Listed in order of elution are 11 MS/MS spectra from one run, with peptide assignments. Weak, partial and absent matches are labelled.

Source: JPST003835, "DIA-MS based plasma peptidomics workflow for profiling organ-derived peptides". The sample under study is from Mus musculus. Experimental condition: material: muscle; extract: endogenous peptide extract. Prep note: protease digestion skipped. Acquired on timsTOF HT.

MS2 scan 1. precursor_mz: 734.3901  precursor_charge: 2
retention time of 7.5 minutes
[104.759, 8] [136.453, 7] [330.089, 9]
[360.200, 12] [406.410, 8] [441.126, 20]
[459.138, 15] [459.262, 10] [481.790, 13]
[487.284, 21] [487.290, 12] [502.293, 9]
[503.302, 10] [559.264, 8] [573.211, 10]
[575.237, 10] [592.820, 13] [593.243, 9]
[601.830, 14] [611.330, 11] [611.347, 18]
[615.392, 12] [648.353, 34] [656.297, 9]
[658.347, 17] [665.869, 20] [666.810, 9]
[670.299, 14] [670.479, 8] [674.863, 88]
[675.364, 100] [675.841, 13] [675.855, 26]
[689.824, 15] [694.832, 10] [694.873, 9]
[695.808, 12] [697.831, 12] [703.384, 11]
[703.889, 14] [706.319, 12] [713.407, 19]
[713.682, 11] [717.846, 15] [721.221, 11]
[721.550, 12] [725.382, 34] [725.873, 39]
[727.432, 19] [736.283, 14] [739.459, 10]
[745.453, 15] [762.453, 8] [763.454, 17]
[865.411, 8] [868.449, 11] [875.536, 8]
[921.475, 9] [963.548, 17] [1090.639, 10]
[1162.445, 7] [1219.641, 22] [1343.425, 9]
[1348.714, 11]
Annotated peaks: b11(2+) M+1 at 675.364; b11(2+) at 674.863; p-NH3(2+) at 725.873; p-H2O(2+) at 725.382; b10-NH3(2+) at 601.830; b4 at 487.290; b5 at 615.392; y6 at 706.319; b11 at 1348.714; y5-H2O at 575.237; b9 at 1090.639; b8(2+) at 502.293; y5 at 593.243; b6 at 762.453; b7 at 875.536
Rank 1: KTKEKFLQSEET
Confidence: firm, 99%
Also possible: -
Calculated mass: 1466.7617 Da

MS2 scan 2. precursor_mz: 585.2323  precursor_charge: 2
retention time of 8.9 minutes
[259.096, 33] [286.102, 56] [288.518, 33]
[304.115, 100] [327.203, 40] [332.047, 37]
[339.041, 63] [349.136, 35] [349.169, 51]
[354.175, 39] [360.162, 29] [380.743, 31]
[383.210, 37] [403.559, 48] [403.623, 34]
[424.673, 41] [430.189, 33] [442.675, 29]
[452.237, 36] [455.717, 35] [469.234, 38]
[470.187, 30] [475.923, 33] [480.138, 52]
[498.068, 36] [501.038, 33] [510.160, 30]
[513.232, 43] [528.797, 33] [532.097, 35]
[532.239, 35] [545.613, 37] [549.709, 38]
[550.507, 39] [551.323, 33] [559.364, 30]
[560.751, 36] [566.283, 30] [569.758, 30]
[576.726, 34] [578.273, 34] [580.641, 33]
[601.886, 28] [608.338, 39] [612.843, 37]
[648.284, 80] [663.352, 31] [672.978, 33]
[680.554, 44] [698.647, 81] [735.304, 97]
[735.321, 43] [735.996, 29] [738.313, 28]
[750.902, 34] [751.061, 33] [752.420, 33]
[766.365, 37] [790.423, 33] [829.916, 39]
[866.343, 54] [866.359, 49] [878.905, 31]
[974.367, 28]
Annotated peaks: b3 at 304.115; y8 at 735.304; y7 at 648.284; b3-H2O at 286.102; y9 at 866.343; y9-H2O(2+) at 424.673; p-NH3(2+) at 576.726; y3 at 360.162
Rank 1: SSEMSSSGGHFG
Confidence: good, 90%
Also possible: -
Calculated mass: 1168.4455 Da

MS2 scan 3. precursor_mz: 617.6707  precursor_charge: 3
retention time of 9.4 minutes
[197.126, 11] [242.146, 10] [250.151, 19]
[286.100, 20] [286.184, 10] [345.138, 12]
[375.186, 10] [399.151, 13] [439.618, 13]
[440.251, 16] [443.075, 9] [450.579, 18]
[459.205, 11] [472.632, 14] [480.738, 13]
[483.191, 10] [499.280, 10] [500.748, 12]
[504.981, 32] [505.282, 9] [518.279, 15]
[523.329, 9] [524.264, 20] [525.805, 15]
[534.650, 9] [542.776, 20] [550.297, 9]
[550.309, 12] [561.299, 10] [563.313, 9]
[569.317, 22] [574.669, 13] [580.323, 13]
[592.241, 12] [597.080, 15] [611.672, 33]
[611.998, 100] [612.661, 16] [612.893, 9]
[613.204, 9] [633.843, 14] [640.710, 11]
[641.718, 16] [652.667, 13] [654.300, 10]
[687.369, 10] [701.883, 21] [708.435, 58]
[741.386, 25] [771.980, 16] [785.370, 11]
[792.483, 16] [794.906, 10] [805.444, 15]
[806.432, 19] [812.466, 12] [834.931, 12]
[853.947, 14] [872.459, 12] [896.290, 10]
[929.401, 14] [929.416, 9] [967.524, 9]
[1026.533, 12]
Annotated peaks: p-NH3(3+) at 611.998; p-H2O(3+) at 611.672; y13(2+) at 741.386; y10(2+) at 569.317; b12-H2O(2+) at 701.883; b4-NH3 at 440.251; y9(2+) at 525.805; y14(2+) at 805.444; y11(2+) at 633.843; b14-NH3(2+) at 794.906; b2 at 242.146
Rank 1: QLKSQESQIKSYGQVK
Confidence: good, 90%
Also possible: -
Calculated mass: 1849.9898 Da

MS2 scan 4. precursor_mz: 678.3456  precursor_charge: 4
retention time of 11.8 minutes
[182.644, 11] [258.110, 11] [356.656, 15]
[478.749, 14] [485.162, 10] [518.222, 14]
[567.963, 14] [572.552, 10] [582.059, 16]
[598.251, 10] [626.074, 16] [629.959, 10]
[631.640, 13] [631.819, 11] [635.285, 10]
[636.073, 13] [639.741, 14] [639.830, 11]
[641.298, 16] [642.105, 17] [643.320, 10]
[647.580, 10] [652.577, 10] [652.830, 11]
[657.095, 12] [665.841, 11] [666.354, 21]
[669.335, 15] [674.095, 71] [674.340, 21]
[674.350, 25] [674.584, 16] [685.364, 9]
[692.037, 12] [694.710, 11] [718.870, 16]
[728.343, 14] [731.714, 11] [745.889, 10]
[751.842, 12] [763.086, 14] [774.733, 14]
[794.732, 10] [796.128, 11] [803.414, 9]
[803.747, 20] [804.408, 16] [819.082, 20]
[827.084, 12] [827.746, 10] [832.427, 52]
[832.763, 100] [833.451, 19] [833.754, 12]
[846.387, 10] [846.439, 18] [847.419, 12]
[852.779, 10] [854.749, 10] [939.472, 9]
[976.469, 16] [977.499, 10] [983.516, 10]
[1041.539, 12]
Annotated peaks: y22(3+) M+1 at 832.763; p-NH3(4+) at 674.095; y22(3+) at 832.427; p-NH3(4+) M+1 at 674.350; p-NH3(4+) M+1 at 674.340; y21(3+) M+1 at 803.747; b8 at 846.439; y17(2+) at 976.469; y5 at 641.298; b5 at 518.222; y15(3+) at 567.963; y6 at 728.343; y19(3+) at 731.714; b18-NH3(2+) at 983.516; y21(3+) at 803.414
Rank 1: SQSSQLKSYGQQKSLKGFSQQTQH
Confidence: good, 90%
Also possible: -
Calculated mass: 2709.3471 Da

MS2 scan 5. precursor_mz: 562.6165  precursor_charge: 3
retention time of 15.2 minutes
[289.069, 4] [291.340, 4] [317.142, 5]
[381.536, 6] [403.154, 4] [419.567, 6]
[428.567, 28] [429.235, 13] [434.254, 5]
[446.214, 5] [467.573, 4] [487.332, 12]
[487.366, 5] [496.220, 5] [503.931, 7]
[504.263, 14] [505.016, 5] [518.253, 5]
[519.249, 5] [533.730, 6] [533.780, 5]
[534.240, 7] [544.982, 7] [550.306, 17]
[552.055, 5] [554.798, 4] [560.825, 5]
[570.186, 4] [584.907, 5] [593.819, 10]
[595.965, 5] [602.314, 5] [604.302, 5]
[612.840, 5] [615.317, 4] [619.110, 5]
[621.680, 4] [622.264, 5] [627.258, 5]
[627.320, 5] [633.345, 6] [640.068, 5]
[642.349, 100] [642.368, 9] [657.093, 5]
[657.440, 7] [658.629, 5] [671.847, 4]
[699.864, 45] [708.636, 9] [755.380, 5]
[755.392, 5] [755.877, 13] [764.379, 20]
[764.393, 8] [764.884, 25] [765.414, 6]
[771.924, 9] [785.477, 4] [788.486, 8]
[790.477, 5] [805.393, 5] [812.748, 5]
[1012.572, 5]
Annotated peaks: y12(2+) at 642.349; y13(2+) at 699.864; y14(2+) M+1 at 764.884; y14(2+) at 764.379; y10(2+) at 550.306; y14-NH3(2+) at 755.877; y4 at 487.332; y11(2+) at 593.819; y7 at 788.486; y6 at 657.440; y12-H2O(2+) at 633.345; int(PSSSHM) at 627.258; y9 at 1012.572; y14-H2O(2+) at 755.380; b4 at 403.154
Rank 1: SAEDPSSSHMGIKIRA
Confidence: firm, 99%
Also possible: -
Calculated mass: 1684.8203 Da

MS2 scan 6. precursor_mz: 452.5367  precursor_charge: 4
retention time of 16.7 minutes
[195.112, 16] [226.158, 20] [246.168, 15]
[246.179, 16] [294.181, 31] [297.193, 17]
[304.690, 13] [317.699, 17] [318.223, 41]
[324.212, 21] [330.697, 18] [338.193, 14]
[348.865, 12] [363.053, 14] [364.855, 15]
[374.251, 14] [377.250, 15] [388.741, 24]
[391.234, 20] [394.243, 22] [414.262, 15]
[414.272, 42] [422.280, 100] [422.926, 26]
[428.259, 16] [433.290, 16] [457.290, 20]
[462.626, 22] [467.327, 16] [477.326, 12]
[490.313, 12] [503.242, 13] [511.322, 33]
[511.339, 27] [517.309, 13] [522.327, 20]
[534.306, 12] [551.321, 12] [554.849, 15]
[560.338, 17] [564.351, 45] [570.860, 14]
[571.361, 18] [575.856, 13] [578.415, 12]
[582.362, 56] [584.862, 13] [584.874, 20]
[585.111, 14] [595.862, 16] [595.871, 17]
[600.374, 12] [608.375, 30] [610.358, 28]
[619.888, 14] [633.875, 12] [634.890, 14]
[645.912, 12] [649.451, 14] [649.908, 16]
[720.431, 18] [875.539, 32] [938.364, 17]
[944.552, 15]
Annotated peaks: b4 at 422.280; int(PKKVE) at 582.362; y4 at 414.272; y5 at 511.322; int(PPV) at 294.181; y6 at 608.375; int(PPAK) at 394.243; y13(3+) at 462.626; b2 at 226.158; int(PPVP) at 391.234; y16(3+) at 560.338; int(PAK) at 297.193; y2 at 246.179; y6(2+) at 304.690; b9-H2O(2+) at 477.326; b11(2+) at 600.374
Rank 1: KPPVPVPKKVEPPPAKV
Confidence: good, 90%
Also possible: -
Calculated mass: 1806.1131 Da

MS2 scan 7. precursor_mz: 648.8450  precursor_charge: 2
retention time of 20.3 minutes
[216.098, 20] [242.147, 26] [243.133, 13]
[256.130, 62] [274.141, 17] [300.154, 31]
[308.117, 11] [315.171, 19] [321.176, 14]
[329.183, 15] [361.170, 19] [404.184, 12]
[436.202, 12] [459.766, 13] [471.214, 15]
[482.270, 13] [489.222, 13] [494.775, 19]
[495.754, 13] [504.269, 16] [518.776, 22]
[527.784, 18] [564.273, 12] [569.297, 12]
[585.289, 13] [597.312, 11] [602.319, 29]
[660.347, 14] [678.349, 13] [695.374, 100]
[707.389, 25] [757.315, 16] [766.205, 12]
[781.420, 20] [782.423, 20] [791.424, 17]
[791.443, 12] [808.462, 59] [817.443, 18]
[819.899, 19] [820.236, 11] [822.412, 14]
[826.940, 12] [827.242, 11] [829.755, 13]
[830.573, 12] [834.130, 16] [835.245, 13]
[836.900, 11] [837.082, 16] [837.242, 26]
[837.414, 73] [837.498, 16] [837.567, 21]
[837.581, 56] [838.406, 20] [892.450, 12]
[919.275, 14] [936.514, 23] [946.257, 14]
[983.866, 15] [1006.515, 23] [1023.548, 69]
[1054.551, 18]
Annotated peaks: y6 at 695.374; y9 at 1023.548; b3-H2O at 256.130; y7 at 808.462; y3-NH3 at 300.154; b6 at 602.319; y8 at 936.514; y9-NH3 at 1006.515; b4 at 361.170; b8 at 817.443; b3 at 274.141; y7-NH3 at 791.424; b5-H2O at 471.214; int(SQI) at 329.183; b5 at 489.222; b6-NH3 at 585.289; y6-NH3 at 678.349; y2-NH3 at 243.133
Rank 1: SSVSQIKSYGQL
Confidence: good, 90%
Also possible: -
Calculated mass: 1295.6721 Da

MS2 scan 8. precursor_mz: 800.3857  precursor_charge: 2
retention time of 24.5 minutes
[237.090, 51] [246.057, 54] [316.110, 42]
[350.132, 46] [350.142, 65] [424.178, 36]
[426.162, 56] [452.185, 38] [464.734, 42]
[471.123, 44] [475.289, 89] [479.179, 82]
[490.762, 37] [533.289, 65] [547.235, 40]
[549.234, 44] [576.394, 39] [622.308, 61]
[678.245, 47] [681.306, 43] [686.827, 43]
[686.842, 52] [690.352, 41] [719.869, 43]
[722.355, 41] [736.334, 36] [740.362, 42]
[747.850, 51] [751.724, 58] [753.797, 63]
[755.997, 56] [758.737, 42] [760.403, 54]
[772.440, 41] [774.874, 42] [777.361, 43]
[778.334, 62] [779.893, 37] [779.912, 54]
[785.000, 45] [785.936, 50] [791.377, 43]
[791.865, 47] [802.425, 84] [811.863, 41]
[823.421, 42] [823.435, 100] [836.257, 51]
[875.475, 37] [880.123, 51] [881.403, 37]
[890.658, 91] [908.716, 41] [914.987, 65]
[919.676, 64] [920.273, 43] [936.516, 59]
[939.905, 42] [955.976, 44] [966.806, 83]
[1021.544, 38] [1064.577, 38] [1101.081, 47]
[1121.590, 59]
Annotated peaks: y7 at 823.435; y4 at 475.289; b4 at 479.179; y8 at 936.516; y10 at 1121.590; b3 at 350.132; p-H2O(2+) at 791.377; y12(2+) at 690.352; y9 at 1064.577
Rank 1: YGEEGQLNSFSQLK
Confidence: firm, 99%
Also possible: -
Calculated mass: 1598.7577 Da

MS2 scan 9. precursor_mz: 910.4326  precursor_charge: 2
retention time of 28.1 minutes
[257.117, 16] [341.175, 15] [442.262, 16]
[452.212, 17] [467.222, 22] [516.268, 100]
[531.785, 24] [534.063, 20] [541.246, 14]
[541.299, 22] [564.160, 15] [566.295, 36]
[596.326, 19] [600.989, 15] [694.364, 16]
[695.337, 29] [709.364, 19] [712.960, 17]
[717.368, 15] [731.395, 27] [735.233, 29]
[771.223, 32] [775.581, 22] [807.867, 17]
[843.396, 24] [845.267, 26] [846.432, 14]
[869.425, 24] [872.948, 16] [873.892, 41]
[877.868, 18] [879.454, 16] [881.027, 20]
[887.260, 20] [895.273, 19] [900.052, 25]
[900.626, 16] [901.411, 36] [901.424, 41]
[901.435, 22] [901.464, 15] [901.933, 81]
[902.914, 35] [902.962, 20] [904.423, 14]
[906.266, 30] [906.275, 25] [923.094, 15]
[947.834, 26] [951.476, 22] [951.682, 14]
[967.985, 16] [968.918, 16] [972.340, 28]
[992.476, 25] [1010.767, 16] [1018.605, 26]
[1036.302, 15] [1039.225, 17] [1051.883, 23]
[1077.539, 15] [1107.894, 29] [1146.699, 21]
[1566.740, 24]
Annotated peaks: y5 at 516.268; p-NH3(2+) at 901.933; p-H2O(2+) at 901.424; b5-NH3 at 566.295; b6-NH3 at 695.337; y7 at 731.395; b7 at 843.396; b4-NH3 at 467.222; b6-H2O at 694.364
Rank 1: QQVQVEMDMSKPDLTA
Confidence: tentative, 60%
Also possible: other (tentative, 40%)

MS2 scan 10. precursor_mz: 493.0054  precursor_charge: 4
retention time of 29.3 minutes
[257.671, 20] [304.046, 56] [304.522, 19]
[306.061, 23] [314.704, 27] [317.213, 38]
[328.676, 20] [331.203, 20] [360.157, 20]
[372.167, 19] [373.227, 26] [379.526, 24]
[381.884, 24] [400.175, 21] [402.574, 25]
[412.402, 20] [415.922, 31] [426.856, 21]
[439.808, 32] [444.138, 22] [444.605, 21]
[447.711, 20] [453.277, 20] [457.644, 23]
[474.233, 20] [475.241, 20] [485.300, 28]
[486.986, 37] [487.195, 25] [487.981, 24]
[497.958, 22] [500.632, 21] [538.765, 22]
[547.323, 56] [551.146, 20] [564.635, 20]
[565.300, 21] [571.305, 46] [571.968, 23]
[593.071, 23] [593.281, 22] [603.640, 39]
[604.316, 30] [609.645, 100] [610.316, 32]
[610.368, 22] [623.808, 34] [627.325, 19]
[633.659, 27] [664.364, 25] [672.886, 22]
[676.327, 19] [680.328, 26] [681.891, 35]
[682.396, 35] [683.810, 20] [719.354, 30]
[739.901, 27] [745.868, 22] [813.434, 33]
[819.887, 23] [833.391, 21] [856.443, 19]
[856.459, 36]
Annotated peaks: y15(3+) at 609.645; y5 at 547.323; y14(3+) at 571.305; y3 at 317.213; y14(2+) at 856.459; y11(2+) M+1 at 682.396; y11(2+) at 681.891
Rank 1: AADSFDHKKFFQMVGLK
Confidence: good, 90%
Also possible: -
Calculated mass: 1967.9928 Da

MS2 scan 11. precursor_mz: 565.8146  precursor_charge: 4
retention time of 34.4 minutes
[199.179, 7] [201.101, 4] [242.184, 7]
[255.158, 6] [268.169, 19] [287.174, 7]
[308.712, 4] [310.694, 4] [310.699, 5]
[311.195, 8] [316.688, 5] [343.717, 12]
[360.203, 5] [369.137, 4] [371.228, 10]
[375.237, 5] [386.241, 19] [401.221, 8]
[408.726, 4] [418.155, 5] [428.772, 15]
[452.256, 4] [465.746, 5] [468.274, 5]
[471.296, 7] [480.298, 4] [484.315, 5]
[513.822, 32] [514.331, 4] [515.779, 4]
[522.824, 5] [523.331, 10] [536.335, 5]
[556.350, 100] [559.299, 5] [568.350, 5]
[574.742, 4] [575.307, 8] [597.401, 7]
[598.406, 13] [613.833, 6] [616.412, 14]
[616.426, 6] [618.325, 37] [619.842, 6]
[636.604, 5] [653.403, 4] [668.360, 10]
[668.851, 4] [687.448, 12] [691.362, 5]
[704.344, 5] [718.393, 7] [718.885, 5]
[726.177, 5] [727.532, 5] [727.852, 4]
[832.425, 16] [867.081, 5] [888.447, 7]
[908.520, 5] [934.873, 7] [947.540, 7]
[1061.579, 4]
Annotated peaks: y11(2+) at 618.325; y15(2+) at 832.425; y5 at 616.412; y5-H2O at 598.406; y6 at 687.448; int(LKE) at 371.228; a2 at 199.179; y4-NH3 at 471.296; b5 at 597.401; y13(2+) at 718.393; y16-NH3(2+) at 888.447; int(SSDQ) at 418.155; y3 at 375.237; int(LLKE) at 484.315; b8-H2O at 908.520; y9 at 1061.579; y5(2+) at 308.712
Rank 1: LLLKEPMTVSSDQMAKLRSL
Confidence: good, 90%
Also possible: -
Calculated mass: 2259.2331 Da